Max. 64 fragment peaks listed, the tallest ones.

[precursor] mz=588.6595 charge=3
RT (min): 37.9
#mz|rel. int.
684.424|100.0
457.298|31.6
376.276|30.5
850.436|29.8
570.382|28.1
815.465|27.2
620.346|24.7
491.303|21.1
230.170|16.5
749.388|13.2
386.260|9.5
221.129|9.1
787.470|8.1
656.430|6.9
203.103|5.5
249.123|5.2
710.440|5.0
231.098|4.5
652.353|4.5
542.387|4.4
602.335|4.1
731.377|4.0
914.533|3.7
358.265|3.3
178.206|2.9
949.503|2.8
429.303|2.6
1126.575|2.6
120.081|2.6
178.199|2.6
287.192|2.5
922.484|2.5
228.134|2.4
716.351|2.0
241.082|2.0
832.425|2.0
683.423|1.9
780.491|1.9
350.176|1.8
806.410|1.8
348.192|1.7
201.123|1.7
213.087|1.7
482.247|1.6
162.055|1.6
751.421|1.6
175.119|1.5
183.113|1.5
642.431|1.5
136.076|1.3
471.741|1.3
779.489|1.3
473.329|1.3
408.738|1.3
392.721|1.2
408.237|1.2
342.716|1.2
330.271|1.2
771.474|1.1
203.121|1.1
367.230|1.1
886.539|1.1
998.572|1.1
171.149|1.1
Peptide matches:
  [TMT6plex]-GVAINMVTEEDK[TMT6plex] (0.99)
Mods: a TMT 6/10/11-plex tag on the N-terminus and a TMT 6/10/11-plex tag on K12
Elemental formula: C70[13C]8H132N16[15N]2O25S
From protein: Eukaryotic initiation factor 4A-I (Eif4a1, P60843)
Protein positions: 370-381
Taxon: Mus musculus
Neutral mass: 1762.957 Da
Order not shown by the fragments: none
Identified fragments:
m/z 376.276: y1
m/z 491.303: y2
m/z 620.346: y3
m/z 749.388: y4
m/z 850.436: y5
m/z 949.503: y6
m/z 287.192: b1
m/z 386.260: b2
m/z 457.298: b3
m/z 570.382: b4
m/z 684.424: b5
m/z 815.465: b6
m/z 914.533: b7
m/z 602.335: y3-H2O
m/z 731.377: y4-H2O
m/z 832.425: y5-H2O
m/z 358.265: a2
m/z 429.303: a3
m/z 542.387: a4
m/z 656.430: a5
m/z 787.470: a6
m/z 886.539: a7
m/z 183.113: int VT-H2O
m/z 201.123: int VT
m/z 203.103: int TE-CO
m/z 213.087: int TE-H2O
m/z 228.134: int IN
m/z 231.098: int TE
m/z 230.170: whole tag

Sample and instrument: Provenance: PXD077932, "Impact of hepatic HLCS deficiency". Organism of origin: Mus musculus. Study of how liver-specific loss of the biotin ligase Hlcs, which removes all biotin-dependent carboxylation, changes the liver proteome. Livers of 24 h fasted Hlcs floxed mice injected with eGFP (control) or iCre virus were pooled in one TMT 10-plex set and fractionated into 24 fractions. Sample conditions: run type: fraction series; material: liver; genotype: Hlcs floxed; time: 24 h fasted; tmt mix: eGFP-injected control and iCre-injected Hlcs liver knockout; fraction: 1. Enzyme used for proteolysis: trypsin. Acquisition details: instrument Orbitrap Fusion Lumos, fragmentation HCD.